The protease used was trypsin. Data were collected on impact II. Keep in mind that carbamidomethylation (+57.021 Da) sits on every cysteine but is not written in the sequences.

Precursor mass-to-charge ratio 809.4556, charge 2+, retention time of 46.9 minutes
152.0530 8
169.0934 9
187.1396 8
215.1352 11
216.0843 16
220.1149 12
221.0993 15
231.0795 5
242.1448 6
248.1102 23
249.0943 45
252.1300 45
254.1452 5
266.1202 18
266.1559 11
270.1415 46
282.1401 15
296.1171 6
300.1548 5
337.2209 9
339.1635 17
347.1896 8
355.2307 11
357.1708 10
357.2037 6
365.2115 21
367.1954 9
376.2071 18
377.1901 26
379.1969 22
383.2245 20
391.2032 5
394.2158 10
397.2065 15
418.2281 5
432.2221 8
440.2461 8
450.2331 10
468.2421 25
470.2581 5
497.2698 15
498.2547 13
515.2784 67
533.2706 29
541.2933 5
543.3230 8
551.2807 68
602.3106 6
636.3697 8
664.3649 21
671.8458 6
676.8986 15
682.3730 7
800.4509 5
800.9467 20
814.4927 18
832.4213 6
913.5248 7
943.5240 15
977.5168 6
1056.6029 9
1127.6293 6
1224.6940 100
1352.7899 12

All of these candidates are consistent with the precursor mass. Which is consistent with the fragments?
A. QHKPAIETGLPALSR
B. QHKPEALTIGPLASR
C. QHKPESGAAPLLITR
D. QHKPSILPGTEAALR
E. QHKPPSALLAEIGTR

Pick A, QHKPAIETGLPALSR. Series b and y, matched ions: 10 for A, 8 for B, 6 for C, 6 for D and 6 for E.

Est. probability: 0.99
Identified fragments:
| m/z | ion |
|---|---|
| 543.3230 | y(5) |
| 814.4927 | y(8) |
| 943.5240 | y(9) |
| 1056.6029 | y(10) |
| 1127.6293 | y(11) |
| 1224.6940 | y(12) |
| 1352.7899 | y(13) |
| 676.8986 | y(13)++ |
| 266.1202 | b(2) |
| 394.2158 | b(3) |
| 248.1102 | b(2)-H2O |
| 249.0943 | b(2)-NH3 |
| 376.2071 | b(3)-H2O |
| 377.1901 | b(3)-NH3 |
| 800.4509 | p-H2O++ |
| 800.9467 | p-NH3++ |